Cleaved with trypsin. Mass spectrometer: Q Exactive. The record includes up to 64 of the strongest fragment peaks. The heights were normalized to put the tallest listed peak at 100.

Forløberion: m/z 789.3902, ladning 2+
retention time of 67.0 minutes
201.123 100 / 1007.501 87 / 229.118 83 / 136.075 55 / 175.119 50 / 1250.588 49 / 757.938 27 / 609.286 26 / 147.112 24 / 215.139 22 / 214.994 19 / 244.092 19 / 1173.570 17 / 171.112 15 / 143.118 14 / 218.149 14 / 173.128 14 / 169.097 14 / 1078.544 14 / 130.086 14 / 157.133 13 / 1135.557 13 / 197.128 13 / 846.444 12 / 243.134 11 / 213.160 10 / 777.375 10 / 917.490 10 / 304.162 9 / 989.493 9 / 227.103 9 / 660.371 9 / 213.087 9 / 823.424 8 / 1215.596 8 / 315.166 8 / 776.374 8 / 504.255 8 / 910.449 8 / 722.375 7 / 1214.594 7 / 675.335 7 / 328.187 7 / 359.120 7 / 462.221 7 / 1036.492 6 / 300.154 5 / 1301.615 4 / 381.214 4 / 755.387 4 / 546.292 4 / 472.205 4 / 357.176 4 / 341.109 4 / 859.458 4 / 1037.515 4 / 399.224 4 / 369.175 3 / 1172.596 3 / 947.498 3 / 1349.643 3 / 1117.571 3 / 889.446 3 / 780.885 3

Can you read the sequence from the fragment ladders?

With a charge of 2+, the precursor at m/z 789.3902 amounts to 1576.766 Da as a neutral molecule.

y ladder, starting at 19.018 for water plus a proton, read from the C-terminus:
y1 147.112: +128.094 = K
y2 218.149: +71.037 = A
y4 462.221: +244.072 = a gap (could be D + E, or M(+15.99) + P, in either order)
y5 609.286: +147.065 = F
y6 722.375: +113.089 = L/I
y7 823.424: +101.049 = T
y8 910.449: +87.025 = S
y9 1007.501: +97.052 = P
y10 1078.544: +71.043 = A
y11 1135.557: +57.013 = G
y12 1250.588: +115.031 = D
y13 1349.643: +99.055 = V
From the last y ion to the intact peptide (MH+): 228.13 = a gap (could be D + L/I, or E + V, in either order)

The b-ion series, read from the N-terminus, with a start of 1.007 (one proton):
b2 229.118: +228.111 = a gap (could be D + L/I, or E + V, or M + P, in either order)
b3 328.187: +99.069 = V

These steps get as far as [228.111 Da]VDGAPSTLF[244.072 Da]AK, leaving the gaps open. Mass does not tell L from I, so L stands for either.

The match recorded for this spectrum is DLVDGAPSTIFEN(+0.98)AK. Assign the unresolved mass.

228.111: DL, 228.111 by calculation
244.072: EN(+0.98), 244.070 by calculation
Whole peptide: calculated 1576.762 Da, measured 1576.766.

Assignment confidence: high, 95%
Labelled peaks: 130.086 (y(1)-NH3), 147.112 (y(1)), 169.097 (AP internal), 197.128 (TI-H2O internal), 201.123 (a(2)), 213.160 (LV internal), 215.139 (TI internal), 218.149 (y(2)), 229.118 (b(2)), 244.092 (DGA internal), 315.166 (y(3)-H2O), 328.187 (b(3)), 357.176 (APST internal), 399.224 (PSTI internal), 462.221 (y(4)), 504.255 (y(9)++), 546.292 (PSTIF internal), 609.286 (y(5)), 675.335 (y(13)++), 722.375 (y(6)), 823.424 (y(7)), 910.449 (y(8)), 989.493 (y(9)-H2O), 1007.501 (y(9)), 1078.544 (y(10)), 1135.557 (y(11)), 1250.588 (y(12)), 1349.643 (y(13))